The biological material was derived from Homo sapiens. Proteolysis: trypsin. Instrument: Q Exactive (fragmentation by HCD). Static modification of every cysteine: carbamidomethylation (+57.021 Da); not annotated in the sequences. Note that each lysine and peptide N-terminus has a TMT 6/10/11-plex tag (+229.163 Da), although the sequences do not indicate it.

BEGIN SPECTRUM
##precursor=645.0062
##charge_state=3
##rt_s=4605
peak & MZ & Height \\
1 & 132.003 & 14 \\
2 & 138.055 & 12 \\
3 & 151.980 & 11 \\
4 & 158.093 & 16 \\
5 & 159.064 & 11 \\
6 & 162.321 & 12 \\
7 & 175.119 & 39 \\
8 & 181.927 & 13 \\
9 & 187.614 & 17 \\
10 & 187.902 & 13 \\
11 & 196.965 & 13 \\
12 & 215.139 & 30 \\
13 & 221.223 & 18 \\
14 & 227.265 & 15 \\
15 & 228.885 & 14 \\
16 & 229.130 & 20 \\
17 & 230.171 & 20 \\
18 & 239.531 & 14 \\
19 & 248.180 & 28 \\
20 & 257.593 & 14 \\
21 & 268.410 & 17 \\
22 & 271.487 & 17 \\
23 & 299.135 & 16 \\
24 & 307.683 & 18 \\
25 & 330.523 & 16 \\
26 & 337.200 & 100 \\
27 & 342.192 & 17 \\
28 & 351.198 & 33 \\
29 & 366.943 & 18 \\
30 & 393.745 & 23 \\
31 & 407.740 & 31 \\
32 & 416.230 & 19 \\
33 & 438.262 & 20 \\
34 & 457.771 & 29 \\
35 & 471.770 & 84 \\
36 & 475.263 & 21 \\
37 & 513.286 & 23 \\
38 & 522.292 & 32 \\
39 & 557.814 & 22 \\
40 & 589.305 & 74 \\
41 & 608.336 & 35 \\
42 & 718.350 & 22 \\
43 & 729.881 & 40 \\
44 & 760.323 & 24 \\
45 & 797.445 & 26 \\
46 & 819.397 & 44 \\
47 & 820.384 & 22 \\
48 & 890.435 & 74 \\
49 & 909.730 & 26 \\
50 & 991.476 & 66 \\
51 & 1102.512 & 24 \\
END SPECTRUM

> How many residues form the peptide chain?
15 residues.

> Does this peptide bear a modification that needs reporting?
No reportable modification.

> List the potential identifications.
1) RNNSLQTATENTQAR | confident, 99%

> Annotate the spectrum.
{"158.093": "y1-NH3", "175.119": "y1", "229.130": "y2-NH3", "230.171": "tag ion", "307.683": "b3++", "342.192": "b4-H2O++", "351.198": "b4++", "407.740": "b5++", "471.770": "b6++", "475.263": "y4", "513.286": "b7-H2O++", "522.292": "b7++", "557.814": "b8++", "589.305": "y5", "608.336": "b9++", "718.350": "y6", "729.881": "b11++", "797.445": "b5-NH3", "819.397": "y7", "890.435": "y8", "991.476": "y9", "1102.512": "y10-NH3"}

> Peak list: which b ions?
b3, b4, b5, b6, b7, b8, b9 and b11.

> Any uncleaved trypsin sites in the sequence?
Missed cleavage count: 1; located after R1.